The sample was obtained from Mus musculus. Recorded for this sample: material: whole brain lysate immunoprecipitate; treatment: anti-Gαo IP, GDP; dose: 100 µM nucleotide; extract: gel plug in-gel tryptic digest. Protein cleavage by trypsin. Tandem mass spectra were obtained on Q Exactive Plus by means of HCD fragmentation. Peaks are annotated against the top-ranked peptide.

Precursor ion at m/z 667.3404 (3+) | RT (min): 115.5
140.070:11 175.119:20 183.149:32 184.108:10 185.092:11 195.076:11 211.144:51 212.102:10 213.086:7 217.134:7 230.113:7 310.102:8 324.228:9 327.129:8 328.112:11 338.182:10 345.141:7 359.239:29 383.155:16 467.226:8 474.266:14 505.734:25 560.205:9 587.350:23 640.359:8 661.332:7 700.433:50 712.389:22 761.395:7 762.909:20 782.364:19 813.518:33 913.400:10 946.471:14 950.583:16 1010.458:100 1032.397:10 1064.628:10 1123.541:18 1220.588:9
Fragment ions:
y1: 175.12
y3: 359.24
y4: 474.27
y5: 587.35
y6: 700.43
y7: 813.52
y8: 950.58
y9: 1064.63
y11 2+: 640.36
y13 2+: 712.39
y14 2+: 762.91
b2: 230.11
b3: 345.14
b2-H2O: 212.10
b2-NH3: 213.09
b3-H2O: 327.13
b3-NH3: 328.11
b5-NH3: 560.21
b10-H2O: 1032.40
precursor-H2O 3+: 661.33
Interpretation: QTDMTGSSQNHLLLDALR
Certainty: 0.90
Calculated mass: 1998.9793 Da
Precursor error: +10.0 ppm
Share of listed intensity explained: 45%
Bonds covered: 13 of 17
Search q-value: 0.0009
From protein: Kinesin-like protein KIF21B (Kif21b, Q9QXL1)
Order not shown by the fragments: Q1-T2, G6-S7, S8-Q9, A16-L17